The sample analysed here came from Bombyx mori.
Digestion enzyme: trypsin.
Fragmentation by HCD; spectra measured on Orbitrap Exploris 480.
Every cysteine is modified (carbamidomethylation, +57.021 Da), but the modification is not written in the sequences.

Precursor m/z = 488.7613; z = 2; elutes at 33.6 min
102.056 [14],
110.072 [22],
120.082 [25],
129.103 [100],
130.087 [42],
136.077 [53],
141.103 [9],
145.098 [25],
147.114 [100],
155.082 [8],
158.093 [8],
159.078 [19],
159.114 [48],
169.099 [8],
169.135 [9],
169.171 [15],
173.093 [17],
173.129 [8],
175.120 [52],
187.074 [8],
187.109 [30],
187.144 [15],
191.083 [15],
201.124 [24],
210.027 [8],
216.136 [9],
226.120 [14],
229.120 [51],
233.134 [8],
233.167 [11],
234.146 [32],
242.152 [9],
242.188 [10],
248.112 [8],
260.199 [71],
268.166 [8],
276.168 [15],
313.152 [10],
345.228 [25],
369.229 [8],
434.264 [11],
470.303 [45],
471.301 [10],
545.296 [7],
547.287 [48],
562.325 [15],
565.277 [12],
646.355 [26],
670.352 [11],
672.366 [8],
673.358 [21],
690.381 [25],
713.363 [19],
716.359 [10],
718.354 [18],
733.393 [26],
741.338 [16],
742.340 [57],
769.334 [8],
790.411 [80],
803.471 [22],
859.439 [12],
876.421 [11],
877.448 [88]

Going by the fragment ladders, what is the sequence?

The precursor m/z of 488.7613 at charge 2+ translates to a neutral mass of 975.508 Da.

y ladder as read from the C-terminus, with water plus a proton (19.018) as the base:
y1 175.120: +156.102 = R
y3 345.228: +170.108 = maybe A + V, or G + L/I; order not shown
y5 547.287: +202.059 = maybe A + M, or D + S; order not shown
y6 646.355: +99.068 = V
y7 733.393: +87.038 = S
y8 790.411: +57.018 = G
y9 877.448: +87.037 = S
Remaining mass between the last y ion and MH+: 99.07 = V

These singly charged ions give only part of the sequence: VSGSV{202.059}{170.108}R.

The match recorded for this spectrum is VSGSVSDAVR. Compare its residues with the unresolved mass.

202.059 Da is SD, whose residues add up to 202.059.
170.108 Da is AV, whose residues add up to 170.106.
Its calculated mass is 975.499 Da, and the precursor gives 975.508.

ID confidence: 99%
Peak labels:
- y1, 175.120
- y3, 345.228
- y5, 547.287
- y6, 646.355
- y7, 733.393
- y8, 790.411
- y9, 877.448
- b2, 187.109
- y1-NH3, 158.093
- y7-NH3, 716.359
- y9-H2O, 859.439
- b2-H2O, 169.099
- b3-H2O, 226.120
- b4-H2O, 313.152
- a2, 159.114
- a3, 216.136